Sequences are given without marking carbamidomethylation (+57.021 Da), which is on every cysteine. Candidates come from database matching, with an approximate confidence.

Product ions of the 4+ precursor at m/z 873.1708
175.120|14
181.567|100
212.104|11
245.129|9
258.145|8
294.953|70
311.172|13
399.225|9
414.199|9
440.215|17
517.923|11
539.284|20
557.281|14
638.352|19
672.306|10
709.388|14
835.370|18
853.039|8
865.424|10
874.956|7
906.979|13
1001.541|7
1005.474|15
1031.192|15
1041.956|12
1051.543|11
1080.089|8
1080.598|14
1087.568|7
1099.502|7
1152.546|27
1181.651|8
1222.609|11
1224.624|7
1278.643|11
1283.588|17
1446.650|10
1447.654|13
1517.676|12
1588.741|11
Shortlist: {"PNVEVVALNDPFITNDYAAYMFK(+42.01)YDSTHGR": "99%"}
PTMs: acetylation on K23; Calculated monoisotopic mass: 3488.6347 Da; Precursor error: +5.6 ppm; Explained intensity: 47%; Bonds covered: 16 of 29; From protein: Glyceraldehyde-3-phosphate dehydrogenase 3 (TDH3, P00359); Species: Saccharomyces cerevisiae
Explained peaks: y(9) = 1152.546, b(5) = 539.284, b(6) = 638.352, y(7) = 835.370, y(10) = 1283.588, b(4) = 440.215, y(8) = 1005.474, y(5) = 557.281, b(7) = 709.388, y(1) = 175.120, b(3) = 311.172, y(11) iso1 = 1447.654, y(12) = 1517.676, b(2) = 212.104, b(10) = 1051.543, b(12)-NH3 = 1278.643, y(6) = 672.306, y(11) = 1446.650, internal ALND = 414.199, internal PF = 245.129, internal EVVA = 399.225

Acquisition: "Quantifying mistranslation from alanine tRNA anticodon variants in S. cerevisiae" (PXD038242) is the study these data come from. Source species: Saccharomyces cerevisiae. Experimental condition: material: cells; medium: medium lacking leucine and uracil. The digesting enzyme was trypsin. Precursors were fragmented using HCD; instrument: Orbitrap Eclipse.